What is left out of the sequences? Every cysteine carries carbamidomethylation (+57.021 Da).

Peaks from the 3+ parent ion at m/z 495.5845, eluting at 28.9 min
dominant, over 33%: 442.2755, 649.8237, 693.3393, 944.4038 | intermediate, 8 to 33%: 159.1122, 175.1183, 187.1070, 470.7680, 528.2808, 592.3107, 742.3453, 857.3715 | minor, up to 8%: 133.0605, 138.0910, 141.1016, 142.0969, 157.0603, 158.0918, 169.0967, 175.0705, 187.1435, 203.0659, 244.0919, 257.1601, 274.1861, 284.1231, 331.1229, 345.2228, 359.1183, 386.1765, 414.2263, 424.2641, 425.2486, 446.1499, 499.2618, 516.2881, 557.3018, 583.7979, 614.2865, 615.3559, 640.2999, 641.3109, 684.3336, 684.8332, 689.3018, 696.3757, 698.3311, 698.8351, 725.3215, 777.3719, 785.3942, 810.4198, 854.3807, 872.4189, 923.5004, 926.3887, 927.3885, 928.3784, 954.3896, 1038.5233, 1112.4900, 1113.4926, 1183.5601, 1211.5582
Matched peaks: {"158.0918": "y1-NH3", "159.1122": "a2", "169.0967": "b2-H2O", "175.0705": "int SD-CO", "175.1183": "y1", "187.1070": "b2", "203.0659": "int SD", "244.0919": "int DQ", "257.1601": "y2-NH3", "274.1861": "y2", "284.1231": "b3-H2O", "331.1229": "int SDQ", "345.2228": "y3", "359.1183": "int DQD", "386.1765": "int NRD", "414.2263": "y7++", "424.2641": "y4-H2O", "425.2486": "y4-NH3", "442.2755": "y4", "446.1499": "int SDQD", "470.7680": "y8++", "499.2618": "int DLNR", "528.2808": "y9++", "557.3018": "y5", "583.7979": "y10-NH3++", "592.3107": "y10++", "641.3109": "y11-NH3++", "649.8237": "y11++", "684.3336": "y12-H2O++", "684.8332": "y12-H2O++ 13C", "693.3393": "y12++", "696.3757": "y6-NH3", "810.4198": "y7-NH3", "923.5004": "y8-NH3", "1038.5233": "y9-NH3", "1183.5601": "a11", "1211.5582": "b11"}
Interpretation: VSDQDLNRDPAVR - 99%
Modifications: none
Molecular formula: C60H101N21O23
Calculated mass: 1483.7379 Da
Bond coverage: 11 of 12
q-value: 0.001
Source protein: Uncharacterized protein (NVIE_016740, A0A060HS03)
Residues: 733-745
Precursor neutral mass: 1483.732 Da
Specificity: one end was not made by the enzyme

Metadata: Sample organism: Nitrososphaera viennensis EN76. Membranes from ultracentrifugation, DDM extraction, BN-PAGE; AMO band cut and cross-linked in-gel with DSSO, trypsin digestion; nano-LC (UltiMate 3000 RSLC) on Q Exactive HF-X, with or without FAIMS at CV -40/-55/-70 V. Conditions of this sample: strain: EN76; material: membrane protein complex (ammonia monooxygenase band); treatment: DSSO cross-linking; medium: freshwater medium with ammonium chloride and pyruvate, continuous culture; extract: DDM membrane extract, BN-PAGE band 7. Enzyme: trypsin. The peptide ions were fragmented by HCD.